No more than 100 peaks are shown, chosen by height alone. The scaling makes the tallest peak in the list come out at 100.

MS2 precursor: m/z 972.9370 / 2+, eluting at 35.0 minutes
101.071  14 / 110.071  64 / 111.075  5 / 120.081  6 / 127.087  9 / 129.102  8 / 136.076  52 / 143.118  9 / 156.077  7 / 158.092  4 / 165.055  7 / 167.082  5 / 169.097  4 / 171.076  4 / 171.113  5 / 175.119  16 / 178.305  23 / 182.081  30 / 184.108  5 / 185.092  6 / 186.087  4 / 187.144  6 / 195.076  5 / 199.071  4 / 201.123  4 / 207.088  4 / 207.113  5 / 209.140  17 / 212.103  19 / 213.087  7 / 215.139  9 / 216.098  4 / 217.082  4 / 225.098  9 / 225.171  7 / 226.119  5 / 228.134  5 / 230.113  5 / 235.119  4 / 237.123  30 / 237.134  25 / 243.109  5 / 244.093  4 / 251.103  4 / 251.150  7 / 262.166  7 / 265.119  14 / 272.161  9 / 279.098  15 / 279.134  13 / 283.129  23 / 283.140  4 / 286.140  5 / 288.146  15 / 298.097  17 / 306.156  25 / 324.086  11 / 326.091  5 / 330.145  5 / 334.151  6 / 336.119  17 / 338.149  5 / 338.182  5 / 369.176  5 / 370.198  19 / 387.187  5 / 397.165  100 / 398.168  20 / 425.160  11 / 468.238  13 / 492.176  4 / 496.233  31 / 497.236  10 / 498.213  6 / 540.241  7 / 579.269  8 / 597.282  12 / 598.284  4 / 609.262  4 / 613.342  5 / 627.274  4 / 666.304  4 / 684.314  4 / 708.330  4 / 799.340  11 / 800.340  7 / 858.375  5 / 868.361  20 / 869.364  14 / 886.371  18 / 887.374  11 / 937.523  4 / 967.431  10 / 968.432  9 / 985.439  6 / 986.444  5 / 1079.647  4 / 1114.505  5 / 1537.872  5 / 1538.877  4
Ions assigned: 182.081: y1; 283.129: y2; 397.165: b3; 496.233: b4; 597.282: b5; 684.314: b6; 799.340: b7; 886.371: b8; 985.439: b9; 265.119: y2-H2O; 579.269: b5-H2O; 666.304: b6-H2O; 868.361: b8-H2O; 967.431: b9-H2O; 468.238: a4; 858.375: a8; 272.161: int. GLT; 286.140: int. DGL; 336.119: int. YDG; 338.182: int. HVT; 387.187: int. DGLT; 498.213: int. C(cam)HVT; 101.071: immonium Q; 110.071: immonium H; 136.076: immonium Y; 111.075: immonium H M+1; 398.168: b3 M+1; 497.236: b4 M+1; 598.284: b5 M+1; 800.340: b7 M+1; 869.364: b8-H2O M+1; 887.374: b8 M+1; 968.432: b9-H2O M+1; 986.444: b9 M+1
Putative peptide: VC(cam)HVTSDSVQTYDGLTY
Assignment confidence: 99%
Modifications: carbamidomethylation on C2 | Theoretical neutral mass: 1943.8571 Da | Precursor mass error: +1.2 ppm | Explained intensity: 52% | Backbone bonds with an ion: 9 of 16 | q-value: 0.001 | Measured neutral mass: 1943.859 Da | Termini: one end was not made by the enzyme

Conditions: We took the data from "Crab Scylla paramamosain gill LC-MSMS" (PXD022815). This one is from Scylla paramamosain. Proteins were cut into peptides with trypsin. MS/MS on Orbitrap Fusion Lumos, fragmentation by HCD.